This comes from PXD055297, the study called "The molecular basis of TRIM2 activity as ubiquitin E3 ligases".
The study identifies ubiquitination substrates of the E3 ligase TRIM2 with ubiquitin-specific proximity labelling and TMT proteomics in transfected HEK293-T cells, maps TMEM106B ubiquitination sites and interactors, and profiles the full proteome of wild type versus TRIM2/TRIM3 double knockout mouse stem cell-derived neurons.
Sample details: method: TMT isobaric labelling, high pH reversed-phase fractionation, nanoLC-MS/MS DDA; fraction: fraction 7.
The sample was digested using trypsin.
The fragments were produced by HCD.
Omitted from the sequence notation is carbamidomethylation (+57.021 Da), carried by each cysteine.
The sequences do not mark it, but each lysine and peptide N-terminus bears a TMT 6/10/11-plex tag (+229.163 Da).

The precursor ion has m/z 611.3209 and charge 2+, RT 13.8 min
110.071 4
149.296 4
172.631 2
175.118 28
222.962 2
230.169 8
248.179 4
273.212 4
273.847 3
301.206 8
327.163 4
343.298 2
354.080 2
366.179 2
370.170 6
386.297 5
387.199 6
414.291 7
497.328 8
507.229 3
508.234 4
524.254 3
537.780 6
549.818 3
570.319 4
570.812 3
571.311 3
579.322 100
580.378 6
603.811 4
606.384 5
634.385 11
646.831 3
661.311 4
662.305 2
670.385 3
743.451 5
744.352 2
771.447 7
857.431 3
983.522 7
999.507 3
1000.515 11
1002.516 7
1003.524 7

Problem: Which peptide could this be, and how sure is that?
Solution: ALM(ox)HHPDR
Match probability: 0.99

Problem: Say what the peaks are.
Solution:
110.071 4 Imm-H
149.296 4 ?
172.631 2 ?
175.118 28 y1+
222.962 2 ?
230.169 8 whole tag
248.179 4 ?
273.212 4 a1+
273.847 3 ?
301.206 8 b1+
327.163 4 ?
343.298 2 ?
354.080 2 ?
366.179 2 ?
370.170 6 y3-NH3+
386.297 5 a2+
387.199 6 y3+
414.291 7 b2+
497.328 8 b3-CH4SO+
507.229 3 y4-NH3+
508.234 4 ?
524.254 3 y4+
537.780 6 ?
549.818 3 ?
570.319 4 ?
570.812 3 ?
571.311 3 ?
579.322 100 p-CH4SO++
580.378 6 ?
603.811 4 ?
606.384 5 ?
634.385 11 b4-CH4SO+
646.831 3 ?
661.311 4 y5+
662.305 2 ?
670.385 3 ?
743.451 5 ?
744.352 2 y6-CH4SO+
771.447 7 b5-CH4SO+
857.431 3 y7-CH4SO+
983.522 7 b7-CH4SO+
999.507 3 ?
1000.515 11 ?
1002.516 7 ?
1003.524 7 ?